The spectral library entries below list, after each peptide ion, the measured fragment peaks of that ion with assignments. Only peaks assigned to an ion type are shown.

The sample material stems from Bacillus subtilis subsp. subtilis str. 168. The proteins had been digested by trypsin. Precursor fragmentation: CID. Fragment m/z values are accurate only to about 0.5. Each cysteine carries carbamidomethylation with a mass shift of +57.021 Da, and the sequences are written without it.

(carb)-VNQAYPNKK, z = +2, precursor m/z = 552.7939
962.5(15.03) y8
848.6(17.20) y7
721.4(13.69) y6 isotope
720.4(58.71) y6
650.5(10.73) y5 isotope
649.4(45.11) y5
619.3(8.64) b5
543.6(100.00) precursor-H2O^2
487.4(15.53) y4 isotope
486.3(88.12) y4
481.9(73.27) y8^2
468.3(7.53) y4-H2O
457.3(12.17) b4 isotope
456.2(77.26) b4
439.2(9.60) b4-NH3
389.2(7.59) y3
385.2(24.89) b3
229.1(8.29) a2
Assignment confidence: good, 90%

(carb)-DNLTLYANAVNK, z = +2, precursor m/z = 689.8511
1233.6(7.14) b11 isotope
1232.6(21.97) b11
1118.6(22.23) b10
1019.5(17.31) b9
993.6(34.96) y9
892.5(30.91) y8
834.5(12.83) b7
779.4(100.00) y7
763.4(22.14) b6
761.5(5.47) y7-H2O
745.5(5.71) b6-H2O
681.0(54.69) precursor-H2O^2
616.3(42.85) y6
601.9(9.95) y11-H2O^2
600.4(9.81) b5
582.3(60.21) b5-H2O
545.3(24.72) y5
487.3(14.33) b4
469.1(27.42) b4-H2O
431.2(8.66) y4
386.1(13.66) b3
360.3(4.53) y3
358.2(4.93) a3
273.0(8.03) b2
261.1(7.20) y2
Assignment confidence: good, 90%